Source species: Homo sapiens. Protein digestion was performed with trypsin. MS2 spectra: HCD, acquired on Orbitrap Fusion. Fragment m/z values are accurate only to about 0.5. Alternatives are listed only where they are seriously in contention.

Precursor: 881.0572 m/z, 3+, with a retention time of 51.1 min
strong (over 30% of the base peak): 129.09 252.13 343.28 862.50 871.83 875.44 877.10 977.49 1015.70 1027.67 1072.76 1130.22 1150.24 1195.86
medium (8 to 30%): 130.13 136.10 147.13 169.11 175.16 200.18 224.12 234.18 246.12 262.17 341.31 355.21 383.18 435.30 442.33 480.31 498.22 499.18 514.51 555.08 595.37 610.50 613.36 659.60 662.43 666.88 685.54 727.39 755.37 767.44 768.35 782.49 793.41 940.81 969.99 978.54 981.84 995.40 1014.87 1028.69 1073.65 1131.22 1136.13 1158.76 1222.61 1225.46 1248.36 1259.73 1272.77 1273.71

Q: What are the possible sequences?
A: GGHMDDGGYSMNFNMSSSRGPLPVK (secure)

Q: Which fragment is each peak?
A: 875.44 -> parent-H2O+++, 862.50 -> y24+++, 1130.22 -> y21++, 1195.86 -> y22++, 252.13 -> b3, 343.28 -> y3, 1027.67 -> y10, 1150.24 -> b22++, 129.09 -> y1-H2O, 1072.76 -> y20++, 977.49 -> b10, 1158.76 -> y11, 940.81 -> y9, 767.44 -> y14++ or b22+++, 147.13 -> y1, 1028.69 -> y10 isotope, 1272.77 -> y12, 234.18 -> b3-H2O, 685.54 -> b13++, 498.22 -> b5, 1222.61 -> b12, 383.18 -> b4, 136.10 -> imm. Y, 613.36 -> b6, 1273.71 -> y12 isotope, 727.39 -> b8, 480.31 -> b5-H2O or b10-H2O++, 1248.36 -> b24++, 355.21 -> a4 or b8-H2O++, 610.50 -> y6, 555.08 -> b11++, 514.51 -> y10++, 224.12 -> a3, 246.12 -> y2

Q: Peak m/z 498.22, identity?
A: m/z 498.22 is labelled b5, which refers to the first 5 residues (GGHMD), charge 1+.

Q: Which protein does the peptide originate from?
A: RNA-binding motif protein, X chromosome (RBMX, P38159), residues 126 to 150 (not unique: other genes encoding it, 1).

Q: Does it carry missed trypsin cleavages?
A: Missed sites: 1, after R19.